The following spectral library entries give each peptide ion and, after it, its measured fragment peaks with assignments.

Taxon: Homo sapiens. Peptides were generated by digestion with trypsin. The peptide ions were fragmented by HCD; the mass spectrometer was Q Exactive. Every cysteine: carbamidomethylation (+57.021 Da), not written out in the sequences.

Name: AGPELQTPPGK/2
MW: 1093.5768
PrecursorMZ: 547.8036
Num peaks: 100
84.045 48 Imm-E-H2O
84.082 43 Imm-K-NH3
86.097 53 Imm-L/I
87.056 10
88.040 7
101.072 39 a2
102.056 21 Imm-E
104.054 9
110.073 69
115.088 8
120.082 41
127.088 7
129.069 25 b2
129.104 100 y1-H2O
130.068 6
130.088 16 y1-NH3
136.078 28
141.104 7
147.115 28 y1
155.084 11
158.096 7
169.064 7
169.099 9
171.115 9
175.121 31
181.100 15
186.090 11
187.074 8
195.079 8
199.109 19
209.095 8
212.074 7
212.110 11
223.158 10
225.102 8
226.121 8 b3
227.106 27
239.117 8
240.100 14
246.642 12
251.154 7
270.150 6
284.129 10 internal GPE
289.168 11
301.192 17 y3
302.161 12
309.159 7
333.656 6
337.157 6 b4-H2O
340.191 10 internal PEL
352.683 7
355.166 9 b4
359.209 11
366.186 8
370.704 6
387.193 8
398.243 68 y4
414.224 8
418.214 12
440.253 6 a5
450.242 7 b5-H2O
462.220 11
468.253 10 b5
474.279 7
474.769 10 y9-H2O++
475.267 12 y9-NH3++
483.773 66 y9++
498.258 17
498.770 9
499.293 25 y5
500.289 7
503.280 14 y10-H2O++
512.286 8 y10++
513.284 13
526.258 6
541.923 6
558.309 15
572.242 7
577.310 6
603.332 12
609.342 6 y6-H2O
610.329 9 y6-NH3
612.351 14
626.359 6
627.354 21 y6
628.339 6
644.391 7
648.311 6
671.386 6
712.321 9
740.432 34 y7
741.413 13
826.364 11
827.413 15
869.499 29 y8
870.480 8
923.414 50
995.516 13
996.534 13
1016.510 6
Assignment confidence: 99%